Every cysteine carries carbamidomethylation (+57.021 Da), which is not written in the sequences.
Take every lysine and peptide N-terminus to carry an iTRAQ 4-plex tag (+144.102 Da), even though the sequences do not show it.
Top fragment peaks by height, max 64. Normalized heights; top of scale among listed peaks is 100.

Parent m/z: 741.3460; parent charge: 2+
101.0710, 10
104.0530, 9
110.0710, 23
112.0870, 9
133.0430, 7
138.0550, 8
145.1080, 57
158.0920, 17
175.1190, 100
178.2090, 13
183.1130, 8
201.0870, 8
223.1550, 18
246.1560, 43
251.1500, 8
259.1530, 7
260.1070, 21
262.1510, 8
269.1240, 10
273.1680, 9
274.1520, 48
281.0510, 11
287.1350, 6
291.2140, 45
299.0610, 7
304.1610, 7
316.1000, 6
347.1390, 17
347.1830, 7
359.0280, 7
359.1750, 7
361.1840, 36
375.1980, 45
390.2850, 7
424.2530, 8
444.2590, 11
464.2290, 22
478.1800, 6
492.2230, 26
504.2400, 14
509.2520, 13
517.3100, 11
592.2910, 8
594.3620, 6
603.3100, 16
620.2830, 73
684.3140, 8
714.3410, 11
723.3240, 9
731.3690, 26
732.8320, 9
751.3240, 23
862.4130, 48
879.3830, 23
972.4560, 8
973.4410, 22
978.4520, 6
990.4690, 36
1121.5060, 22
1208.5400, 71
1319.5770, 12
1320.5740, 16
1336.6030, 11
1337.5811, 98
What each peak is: {"y1": 175.12, "y2": 304.16, "y3": 375.20, "y4": 504.24, "y5": 603.31, "y6": 731.37, "y7": 862.41, "y8": 990.47, "y9": 1121.51, "y10": 1208.54, "b1": 274.15, "b2": 361.18, "b3": 492.22, "b4": 620.28, "b5": 751.32, "b6": 879.38, "b7": 978.45, "y1-17": 158.09, "y2-17": 287.14, "y6-17": 714.34, "y8-18": 972.46, "y8-17": 973.44, "a1": 246.16, "a3": 464.23, "a4": 592.29, "a5": 723.32, "parent-17^2+": 732.83, "int EA": 201.09, "int MQ": 260.11, "int SMQ": 347.14, "int MQV": 359.18, "int SMQM": 478.18, "imm Q": 101.07, "imm M": 104.05, "imm R-17": 112.09, "cleaved tag": 145.11}
Putative IDs:
* ESMQMQVEAER (confidence 99%)
Calculated mass: 1480.6772 Da; Matched intensity: 70%; Bonds covered: 10 of 10; Taxon: Mus musculus; Order taken from the database: none

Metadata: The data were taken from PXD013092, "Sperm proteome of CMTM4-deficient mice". The material is from Mus musculus. Experimental condition: material: sperm; itraq mix: Cmtm4 knockout and wild type. Enzyme: trypsin. MS used: Q Exactive.